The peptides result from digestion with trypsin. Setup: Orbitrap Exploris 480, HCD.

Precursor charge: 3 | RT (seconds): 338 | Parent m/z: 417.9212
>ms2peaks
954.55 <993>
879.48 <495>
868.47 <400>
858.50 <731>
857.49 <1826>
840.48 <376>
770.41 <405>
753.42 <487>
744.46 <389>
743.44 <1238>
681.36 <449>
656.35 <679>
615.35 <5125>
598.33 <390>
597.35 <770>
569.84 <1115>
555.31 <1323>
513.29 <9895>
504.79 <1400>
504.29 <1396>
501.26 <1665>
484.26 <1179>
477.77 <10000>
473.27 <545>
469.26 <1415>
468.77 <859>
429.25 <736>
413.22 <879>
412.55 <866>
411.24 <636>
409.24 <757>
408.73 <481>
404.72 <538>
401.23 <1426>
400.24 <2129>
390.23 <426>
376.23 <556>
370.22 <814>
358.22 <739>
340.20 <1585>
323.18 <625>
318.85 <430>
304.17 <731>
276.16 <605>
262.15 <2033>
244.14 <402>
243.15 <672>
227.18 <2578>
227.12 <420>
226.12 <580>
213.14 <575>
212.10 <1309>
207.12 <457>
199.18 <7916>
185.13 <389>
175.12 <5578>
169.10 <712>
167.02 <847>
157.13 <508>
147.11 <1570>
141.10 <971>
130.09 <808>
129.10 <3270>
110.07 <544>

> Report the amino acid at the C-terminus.
Lysine, symbol K.

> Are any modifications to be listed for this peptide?
No, there is none to report.

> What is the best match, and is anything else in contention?
1. LIAPNKPNKEK (99%)

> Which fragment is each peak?
- 147.11: y1 +K
- 615.35: y5
- 743.44: y6 +K
- 857.49: y7 +N
- 429.25: y7 2+
- 954.55: y8 +P
- 477.77: y8 2+
- 318.85: y8 3+
- 513.29: y9 2+ +A
- 569.84: y10 2+ +I
- 227.18: b2 +LI
- 129.10: y1-H2O
- 130.09: y1-NH3
- 501.26: y4-NH3
- 598.33: y5-NH3
- 468.77: y8-H2O 2+
- 469.26: y8-NH3 2+
- 504.29: y9-H2O 2+
- 504.79: y9-NH3 2+
- 199.18: a2
- 141.10: internal AP-CO
- 157.13: internal IA-CO
- 169.10: internal AP
- 185.13: internal IA
- 212.10: internal PN
- 243.15: internal NK
- 340.20: internal PNK
- 411.24: internal APNK
Likely also present: VRNMPTAAHTR, charge 3, m/z 418.56; its peaks: y1 175.12, b3 370.22, y4 484.26, y5 555.31, y6 656.35